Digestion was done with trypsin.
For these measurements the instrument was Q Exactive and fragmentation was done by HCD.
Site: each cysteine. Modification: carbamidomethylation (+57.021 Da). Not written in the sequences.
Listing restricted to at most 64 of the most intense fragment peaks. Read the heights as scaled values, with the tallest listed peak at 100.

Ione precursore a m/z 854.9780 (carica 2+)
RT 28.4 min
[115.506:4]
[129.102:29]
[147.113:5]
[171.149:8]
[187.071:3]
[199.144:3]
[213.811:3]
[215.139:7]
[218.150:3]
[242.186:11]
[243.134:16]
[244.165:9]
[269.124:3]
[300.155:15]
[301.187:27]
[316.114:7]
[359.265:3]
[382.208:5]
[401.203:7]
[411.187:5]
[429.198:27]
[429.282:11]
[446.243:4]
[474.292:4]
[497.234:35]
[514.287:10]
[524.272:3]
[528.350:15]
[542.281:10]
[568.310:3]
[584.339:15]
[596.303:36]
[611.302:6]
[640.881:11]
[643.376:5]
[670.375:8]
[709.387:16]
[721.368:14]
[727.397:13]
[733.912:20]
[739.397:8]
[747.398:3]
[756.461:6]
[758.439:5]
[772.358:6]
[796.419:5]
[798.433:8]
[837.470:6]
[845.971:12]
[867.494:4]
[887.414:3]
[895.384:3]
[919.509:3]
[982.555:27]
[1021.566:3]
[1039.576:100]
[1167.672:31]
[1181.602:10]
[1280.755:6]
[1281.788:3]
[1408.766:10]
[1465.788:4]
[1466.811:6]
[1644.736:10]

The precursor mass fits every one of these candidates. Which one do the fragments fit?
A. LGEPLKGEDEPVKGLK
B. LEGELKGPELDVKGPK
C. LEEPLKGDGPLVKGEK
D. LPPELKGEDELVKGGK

B, peptide LEGELKGPELDVKGPK. A count of matched b and y ions gives 3 for A, 25 for B, 5 for C and 2 for D.

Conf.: 0.99
Fragment annotation: 1039.576 [y10], 1167.672 [y11], 129.102 [y1-H2O], 301.187 [y3], 982.555 [y9], 429.198 [b4], 733.912 [y14 2+], 709.387 [b7-H2O], 243.134 [b2], 528.350 [y5], 584.339 [y11 2+], 300.155 [b3], 727.397 [b7], 845.971 [p-H2O 2+], 429.282 [y4], 640.881 [y12 2+], 242.186 [int(LK)], 1181.602 [b11], 514.287 [a5], 542.281 [b5], 1408.766 [b13], 244.165 [y2], 798.433 [y15 2+], 670.375 [b6], 401.203 [a4], 316.114 [int(EGE)], 215.139 [a2], 1280.755 [y12], 1466.811 [y14], 756.461 [y7], 147.113 [y1], 411.187 [b4-H2O], 643.376 [y6], 1465.788 [b14], 867.494 [y8-H2O], 187.071 [int(EG)], 1021.566 [y10-H2O], 524.272 [b5-H2O]